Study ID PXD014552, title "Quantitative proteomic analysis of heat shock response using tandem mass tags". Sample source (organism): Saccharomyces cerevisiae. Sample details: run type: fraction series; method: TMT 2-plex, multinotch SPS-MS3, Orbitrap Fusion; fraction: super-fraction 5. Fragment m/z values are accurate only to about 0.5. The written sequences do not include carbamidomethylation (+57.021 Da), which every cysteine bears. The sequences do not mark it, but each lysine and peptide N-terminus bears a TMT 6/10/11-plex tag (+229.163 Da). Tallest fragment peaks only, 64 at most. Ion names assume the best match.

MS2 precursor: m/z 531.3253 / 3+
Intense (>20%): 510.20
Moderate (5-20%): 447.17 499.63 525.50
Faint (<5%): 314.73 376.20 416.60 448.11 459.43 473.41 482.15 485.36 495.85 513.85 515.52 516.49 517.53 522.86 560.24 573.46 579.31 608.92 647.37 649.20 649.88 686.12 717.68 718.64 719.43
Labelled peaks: y1 +K 376.20, y2 +A 447.17, y3 +L 560.24, y4 +S 647.37, b3 2+ +RIE 314.73, b8 2+ 573.46, p-H2O 3+ 525.50, y2 isotope 448.11
Potential peptides:
- RIEGM(ox)LSLAK: very high
Chemical formula: C64[13C]8H128N16[15N]2O19S
Theoretical neutral mass: 1590.9533 Da
Precursor mass error: +0.5 ppm
Bonds covered: 5 of 9
Protein's organism: Saccharomyces cerevisiae
Measured neutral mass: 1590.954 Da
Order not shown by the fragments: R1-E3, G4-L6